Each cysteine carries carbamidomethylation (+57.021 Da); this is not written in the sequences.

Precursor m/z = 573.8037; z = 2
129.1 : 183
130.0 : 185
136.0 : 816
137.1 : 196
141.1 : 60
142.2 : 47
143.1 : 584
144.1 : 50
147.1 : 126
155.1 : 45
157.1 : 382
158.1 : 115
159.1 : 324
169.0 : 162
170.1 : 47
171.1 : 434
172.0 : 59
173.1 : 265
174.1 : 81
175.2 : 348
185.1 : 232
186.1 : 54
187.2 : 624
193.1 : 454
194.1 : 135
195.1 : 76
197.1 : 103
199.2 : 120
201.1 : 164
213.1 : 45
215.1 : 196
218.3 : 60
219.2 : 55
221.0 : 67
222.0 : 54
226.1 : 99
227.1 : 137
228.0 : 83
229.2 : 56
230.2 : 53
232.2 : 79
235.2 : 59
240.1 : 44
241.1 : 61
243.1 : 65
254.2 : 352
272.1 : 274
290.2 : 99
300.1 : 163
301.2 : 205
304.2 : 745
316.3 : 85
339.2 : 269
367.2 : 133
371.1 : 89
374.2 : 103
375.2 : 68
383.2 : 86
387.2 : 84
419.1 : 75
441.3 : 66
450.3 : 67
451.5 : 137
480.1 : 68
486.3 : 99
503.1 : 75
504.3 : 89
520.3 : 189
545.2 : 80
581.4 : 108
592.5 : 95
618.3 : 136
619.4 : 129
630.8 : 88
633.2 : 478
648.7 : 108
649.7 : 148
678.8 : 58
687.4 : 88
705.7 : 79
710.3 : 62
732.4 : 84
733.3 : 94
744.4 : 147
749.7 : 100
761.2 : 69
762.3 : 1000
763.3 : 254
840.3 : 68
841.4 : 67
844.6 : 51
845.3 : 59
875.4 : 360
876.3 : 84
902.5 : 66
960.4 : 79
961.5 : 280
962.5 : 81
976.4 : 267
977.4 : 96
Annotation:
175.2: y1 +R
304.2: y2 +E
419.1: y3 +D
520.3: y4 +T
633.2: y5 +L
762.3: y6 +E
875.4: y7 +I
976.4: y8 +T
171.1: b2 +GL
272.1: b3 +T
157.1: y1-H2O
503.1: y4-NH3
744.4: y6-H2O
254.2: b3-H2O
367.2: b4-H2O
143.1: a2
486.3: a5
763.3: y6 13C
876.3: y7 13C
977.4: y8 13C
Rank 1: GLTIELTDER (confidence 99%)
Mods: none; Elemental formula: C48H83N13O19; Precursor mass error: +0.0 ppm; Bond coverage: 8 of 9; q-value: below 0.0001; Taxon: Mycolicibacterium smegmatis

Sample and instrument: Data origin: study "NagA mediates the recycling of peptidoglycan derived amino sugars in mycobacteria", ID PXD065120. In terms of species, the sample is from Mycolicibacterium smegmatis. enzyme=trypsin. Measured on Orbitrap Fusion. The fragment scans are low resolution (about ±0.5 m/z).